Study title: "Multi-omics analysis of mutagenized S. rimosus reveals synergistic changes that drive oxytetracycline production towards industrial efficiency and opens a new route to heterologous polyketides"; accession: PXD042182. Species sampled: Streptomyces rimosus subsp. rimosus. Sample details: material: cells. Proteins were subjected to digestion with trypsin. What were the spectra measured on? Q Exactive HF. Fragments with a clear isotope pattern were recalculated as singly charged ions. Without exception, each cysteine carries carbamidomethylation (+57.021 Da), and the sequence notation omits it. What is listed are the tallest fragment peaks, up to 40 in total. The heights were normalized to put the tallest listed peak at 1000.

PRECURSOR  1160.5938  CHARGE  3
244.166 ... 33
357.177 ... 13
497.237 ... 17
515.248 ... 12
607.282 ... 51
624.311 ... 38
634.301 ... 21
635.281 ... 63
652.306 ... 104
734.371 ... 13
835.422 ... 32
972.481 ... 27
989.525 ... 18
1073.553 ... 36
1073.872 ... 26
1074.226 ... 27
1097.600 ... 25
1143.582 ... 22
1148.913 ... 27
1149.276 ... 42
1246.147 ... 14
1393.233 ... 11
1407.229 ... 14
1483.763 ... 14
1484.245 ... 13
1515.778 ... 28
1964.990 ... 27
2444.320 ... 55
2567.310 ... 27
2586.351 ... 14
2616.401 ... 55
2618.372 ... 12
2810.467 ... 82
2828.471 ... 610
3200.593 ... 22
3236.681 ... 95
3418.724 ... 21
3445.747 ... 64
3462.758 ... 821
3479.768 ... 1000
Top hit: QDLSAHPDTAPVTGLRPAHPAYVIHTSGSTGTPK - fairly confident, 90%
Modified residues: none; Chemical formula: C152H239N45O49; Calculated monoisotopic mass: 3478.7593 Da; Matched intensity: 64%; Bonds covered: 11 of 33; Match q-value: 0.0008; Source protein: Tyrocidine synthase 3 (tycC3, A0ABY3YY77); Residues: 1582-1615; Precursor neutral mass: 3478.760 Da
What each peak is:
244.166	y2
734.371	y8
835.422	y9
972.481	y10
1515.778	y15
2444.320	y24
2616.401	y26
2828.471	y28
3236.681	y32
357.177	b3
515.248	b5
652.306	b6
1964.990	b19
2810.467	y28-H2O
497.237	b5-H2O
634.301	b6-H2O
635.281	b6-NH3
1246.147	b24-NH3++
624.311	a6
3479.768	p